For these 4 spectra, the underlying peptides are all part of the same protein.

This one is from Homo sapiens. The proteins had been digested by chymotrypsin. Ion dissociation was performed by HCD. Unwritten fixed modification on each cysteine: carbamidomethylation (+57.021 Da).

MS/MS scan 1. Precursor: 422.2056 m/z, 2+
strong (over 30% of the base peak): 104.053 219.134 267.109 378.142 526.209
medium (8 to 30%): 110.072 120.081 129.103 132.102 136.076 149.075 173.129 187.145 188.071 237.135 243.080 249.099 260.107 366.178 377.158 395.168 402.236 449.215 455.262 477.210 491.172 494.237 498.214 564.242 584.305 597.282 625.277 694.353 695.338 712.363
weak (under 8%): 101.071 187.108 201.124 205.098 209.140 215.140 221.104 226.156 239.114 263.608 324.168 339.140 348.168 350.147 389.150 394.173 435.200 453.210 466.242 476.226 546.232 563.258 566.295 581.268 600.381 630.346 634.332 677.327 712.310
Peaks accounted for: [(132.102, "y1 +L"), (219.134, "y2 +S"), (455.262, "y4 +HV"), (584.305, "y5 +E"), (712.363, "y6 +Q"), (260.107, "b2 +MQ"), (389.150, "b3 +E"), (526.209, "b4 +H"), (263.608, "b4^2+"), (625.277, "b5 +V"), (712.310, "b6 +S"), (201.124, "y2-18"), (566.295, "y5-18"), (694.353, "y6-18"), (695.338, "y6-17"), (243.080, "b2-17"), (498.214, "a4"), (597.282, "a5"), (187.108, "int VS"), (209.140, "int HV-28"), (237.135, "int HV"), (239.114, "int EH-28"), (249.099, "int EH-18"), (267.109, "int EH"), (324.168, "int HVS"), (348.168, "int EHV-18"), (366.178, "int EHV"), (377.158, "int QEH-18"), (395.168, "int QEH"), (453.210, "int EHVS"), (494.237, "int QEHV"), (101.071, "immonium Q"), (104.053, "immonium M"), (110.072, "immonium H")]
What it could be:
- MQEHVSL 99%

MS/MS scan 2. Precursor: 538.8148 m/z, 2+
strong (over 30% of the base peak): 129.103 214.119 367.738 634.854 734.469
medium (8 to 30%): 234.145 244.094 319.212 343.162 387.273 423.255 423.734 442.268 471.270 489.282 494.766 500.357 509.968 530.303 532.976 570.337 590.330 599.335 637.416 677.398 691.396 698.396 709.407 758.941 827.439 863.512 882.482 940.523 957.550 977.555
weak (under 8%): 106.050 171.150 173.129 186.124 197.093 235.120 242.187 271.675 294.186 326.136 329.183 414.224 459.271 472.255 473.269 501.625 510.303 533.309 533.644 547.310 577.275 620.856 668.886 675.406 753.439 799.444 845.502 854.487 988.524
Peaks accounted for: [(387.273, "y3 +RVL"), (500.357, "y4 +I"), (637.416, "y5 +H"), (319.212, "y5^2+"), (734.469, "y6 +P"), (367.738, "y6^2+"), (863.512, "y7 +E"), (977.555, "y8 +N"), (489.282, "y8^2+"), (214.119, "b2 +VN"), (343.162, "b3 +E"), (577.275, "b5 +PH"), (423.734, "b7^2+ +IR"), (473.269, "b8^2+ +V"), (845.502, "y7-18"), (423.255, "y7-18^2+"), (197.093, "b2-17"), (326.136, "b3-17"), (186.124, "a2"), (530.303, "parent-17^2+"), (235.120, "int PH"), (244.094, "int NE")]
What it could be:
- VNEPHIRVL 99%

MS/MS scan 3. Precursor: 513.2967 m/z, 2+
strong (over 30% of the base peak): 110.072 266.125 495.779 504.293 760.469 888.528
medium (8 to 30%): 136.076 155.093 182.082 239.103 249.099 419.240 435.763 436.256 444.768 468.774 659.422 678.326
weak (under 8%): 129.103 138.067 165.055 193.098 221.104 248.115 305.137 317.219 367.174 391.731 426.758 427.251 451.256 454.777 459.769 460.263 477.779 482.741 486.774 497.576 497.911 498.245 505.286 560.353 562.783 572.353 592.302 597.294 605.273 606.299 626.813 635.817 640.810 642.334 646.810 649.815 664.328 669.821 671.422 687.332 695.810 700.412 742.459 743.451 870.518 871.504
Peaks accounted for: [(317.219, "y3 +KVA"), (560.353, "y5 +SR"), (659.422, "y6 +V"), (760.469, "y7 +T"), (888.528, "y8 +Q"), (444.768, "y8^2+"), (266.125, "b2 +HQ"), (367.174, "b3 +T"), (419.240, "b7^2+"), (468.774, "b8^2+ +V"), (742.459, "y7-18"), (870.518, "y8-18"), (871.504, "y8-17"), (435.763, "y8-18^2+"), (436.256, "y8-17^2+"), (248.115, "b2-18"), (249.099, "b2-17"), (459.769, "b8-18^2+"), (460.263, "b8-17^2+"), (504.293, "parent-18^2+"), (110.072, "immonium H")]
What it could be:
- HQTVSRKVA 99%

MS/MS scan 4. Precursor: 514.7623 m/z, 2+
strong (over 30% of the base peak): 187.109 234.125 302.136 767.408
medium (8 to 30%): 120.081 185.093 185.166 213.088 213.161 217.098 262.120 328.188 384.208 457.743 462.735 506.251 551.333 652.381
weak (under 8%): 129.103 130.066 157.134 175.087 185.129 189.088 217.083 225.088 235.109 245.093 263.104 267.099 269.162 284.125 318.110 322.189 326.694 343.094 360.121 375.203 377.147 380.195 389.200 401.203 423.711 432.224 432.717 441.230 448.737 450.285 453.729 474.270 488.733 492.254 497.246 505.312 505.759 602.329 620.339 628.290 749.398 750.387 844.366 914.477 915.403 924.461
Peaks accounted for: [(322.189, "y2 +RF"), (450.285, "y3 +K"), (551.333, "y4 +T"), (652.381, "y5 +T"), (326.694, "y5^2+"), (767.408, "y6 +D"), (384.208, "y6^2+"), (914.477, "y7 +F"), (457.743, "y7^2+"), (262.120, "b2 +NF"), (377.147, "b3 +D"), (432.224, "b7^2+"), (749.398, "y6-18"), (750.387, "y6-17"), (375.203, "y6-18^2+"), (448.737, "y7-18^2+"), (245.093, "b2-17"), (360.121, "b3-17"), (423.711, "b7-17^2+"), (234.125, "a2"), (505.759, "parent-18^2+"), (506.251, "parent-17^2+"), (189.088, "int DT-28"), (217.083, "int DT"), (235.109, "int FD-28"), (263.104, "int FD"), (120.081, "immonium F")]
What it could be:
- NFDTTKRF 99%

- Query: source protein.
  Collagen alpha-1(VI) chain (COL6A1, P12109).

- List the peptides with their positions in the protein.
  MQEHVSL (670-676), NFDTTKRF (844-851), VNEPHIRVL (978-986), HQTVSRKVA (1018-1026).

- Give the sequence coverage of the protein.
  The protein has 1028 residues and they cover 33 of them (3%).